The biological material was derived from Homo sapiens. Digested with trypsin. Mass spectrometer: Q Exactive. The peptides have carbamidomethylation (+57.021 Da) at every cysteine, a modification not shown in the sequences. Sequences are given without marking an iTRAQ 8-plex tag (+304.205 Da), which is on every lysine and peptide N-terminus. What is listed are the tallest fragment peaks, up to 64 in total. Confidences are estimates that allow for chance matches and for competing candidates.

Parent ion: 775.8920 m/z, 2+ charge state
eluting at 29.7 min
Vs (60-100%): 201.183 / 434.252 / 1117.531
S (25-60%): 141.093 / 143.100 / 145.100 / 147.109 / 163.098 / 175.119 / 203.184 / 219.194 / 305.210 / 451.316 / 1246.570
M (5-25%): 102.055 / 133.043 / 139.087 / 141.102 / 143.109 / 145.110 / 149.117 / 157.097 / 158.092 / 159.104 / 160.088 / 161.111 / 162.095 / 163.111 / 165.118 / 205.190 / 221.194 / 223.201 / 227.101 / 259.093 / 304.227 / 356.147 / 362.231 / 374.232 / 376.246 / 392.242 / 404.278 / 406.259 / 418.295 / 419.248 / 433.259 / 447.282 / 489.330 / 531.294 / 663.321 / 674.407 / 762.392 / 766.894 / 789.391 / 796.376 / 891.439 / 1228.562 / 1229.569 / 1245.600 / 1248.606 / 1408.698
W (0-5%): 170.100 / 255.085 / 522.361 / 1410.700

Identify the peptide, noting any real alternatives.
{"EPEEVATCVGR": 0.99}

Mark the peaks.
m/z 102.055: imm. E
m/z 133.043: imm. C(cam)
m/z 158.092: y1-NH3
m/z 175.119: y1
m/z 356.147: internal PEE
m/z 406.259: a1
m/z 434.252: b1
m/z 663.321: y6
m/z 762.392: y7
m/z 766.894: precursor-H2O^2
m/z 789.391: b4
m/z 891.439: y8
m/z 1117.531: y10